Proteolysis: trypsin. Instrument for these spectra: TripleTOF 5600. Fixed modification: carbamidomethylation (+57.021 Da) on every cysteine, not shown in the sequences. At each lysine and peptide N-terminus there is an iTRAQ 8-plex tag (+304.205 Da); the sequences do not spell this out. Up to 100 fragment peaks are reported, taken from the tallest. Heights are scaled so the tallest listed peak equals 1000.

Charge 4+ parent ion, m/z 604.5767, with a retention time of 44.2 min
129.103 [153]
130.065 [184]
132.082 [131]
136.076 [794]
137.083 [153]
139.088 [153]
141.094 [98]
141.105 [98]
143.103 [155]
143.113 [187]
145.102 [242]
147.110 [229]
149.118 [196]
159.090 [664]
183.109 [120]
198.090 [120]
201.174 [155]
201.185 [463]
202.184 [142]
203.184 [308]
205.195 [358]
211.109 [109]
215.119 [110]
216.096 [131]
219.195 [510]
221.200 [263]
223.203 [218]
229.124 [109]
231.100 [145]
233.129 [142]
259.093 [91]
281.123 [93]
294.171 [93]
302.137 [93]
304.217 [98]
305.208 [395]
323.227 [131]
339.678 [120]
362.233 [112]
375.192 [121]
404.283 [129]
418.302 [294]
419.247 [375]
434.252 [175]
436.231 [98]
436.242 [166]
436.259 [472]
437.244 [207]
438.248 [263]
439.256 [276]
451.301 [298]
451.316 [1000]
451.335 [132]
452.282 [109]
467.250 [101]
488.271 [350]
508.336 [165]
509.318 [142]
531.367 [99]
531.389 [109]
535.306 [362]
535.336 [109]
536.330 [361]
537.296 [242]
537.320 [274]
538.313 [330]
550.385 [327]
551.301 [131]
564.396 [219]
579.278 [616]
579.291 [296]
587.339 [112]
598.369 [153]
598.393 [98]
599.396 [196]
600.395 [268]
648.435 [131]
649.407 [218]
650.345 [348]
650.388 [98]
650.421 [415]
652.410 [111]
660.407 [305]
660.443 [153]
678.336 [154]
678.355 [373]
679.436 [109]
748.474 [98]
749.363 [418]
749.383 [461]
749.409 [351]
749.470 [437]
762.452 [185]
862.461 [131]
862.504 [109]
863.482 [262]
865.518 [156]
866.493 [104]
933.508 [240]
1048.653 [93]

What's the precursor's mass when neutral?
M = (m/z − 1.00728) × 4 = 2414.278 Da.

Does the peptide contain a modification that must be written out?
No modification to report.

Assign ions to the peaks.
y1 451.316
y2 550.385
y3 679.436
y4 865.518
b1 362.233
b2 419.247
b3 579.291
b4 678.355
b5 749.383
b6 862.461
b7 933.508
a3 551.301
imm. W 159.090

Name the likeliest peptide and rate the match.
GGCVALATGSAMGLWEVK - 99%

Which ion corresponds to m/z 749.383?
m/z 749.383, ion b5, the first 5 residues (GGCVA), charge 1+.

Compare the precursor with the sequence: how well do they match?
The m/z calculates to 604.5801, so the error is -5.6 ppm.